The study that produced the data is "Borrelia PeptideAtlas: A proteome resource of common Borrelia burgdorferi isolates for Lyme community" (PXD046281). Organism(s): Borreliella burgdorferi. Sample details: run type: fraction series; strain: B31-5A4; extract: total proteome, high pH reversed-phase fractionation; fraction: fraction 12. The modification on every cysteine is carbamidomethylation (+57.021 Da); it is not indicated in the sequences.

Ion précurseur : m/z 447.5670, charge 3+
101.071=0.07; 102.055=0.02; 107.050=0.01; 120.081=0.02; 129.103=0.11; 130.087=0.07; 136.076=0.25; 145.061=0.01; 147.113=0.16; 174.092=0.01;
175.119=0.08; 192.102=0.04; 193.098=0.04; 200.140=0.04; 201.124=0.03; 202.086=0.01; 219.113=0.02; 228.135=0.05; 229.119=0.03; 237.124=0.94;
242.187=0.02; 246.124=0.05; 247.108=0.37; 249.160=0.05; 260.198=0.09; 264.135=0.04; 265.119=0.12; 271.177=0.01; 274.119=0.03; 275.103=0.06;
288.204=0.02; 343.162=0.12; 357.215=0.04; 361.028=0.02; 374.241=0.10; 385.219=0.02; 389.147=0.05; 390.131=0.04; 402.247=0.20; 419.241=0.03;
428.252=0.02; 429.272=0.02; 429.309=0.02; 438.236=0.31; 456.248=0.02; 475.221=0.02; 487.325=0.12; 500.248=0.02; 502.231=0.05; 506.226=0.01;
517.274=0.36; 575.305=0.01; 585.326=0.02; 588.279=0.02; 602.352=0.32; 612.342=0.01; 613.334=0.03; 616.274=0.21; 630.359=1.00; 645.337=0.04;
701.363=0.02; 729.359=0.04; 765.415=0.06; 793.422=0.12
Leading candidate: DLRYYLN[Deamidated]RIN - 0.75; alternatively DLRYYLNRIN[Deamidated] - 0.15
Localization is not certain.
Observed mass: 1339.679 Da
Peak assignments for the first candidate:
402.247  y3
517.274  y4
630.359  y5
793.422  y6
613.334  y9++
229.119  b2
385.219  b3
228.135  y2-H2O
500.248  y4-NH3
201.124  a2
136.076  imm. Y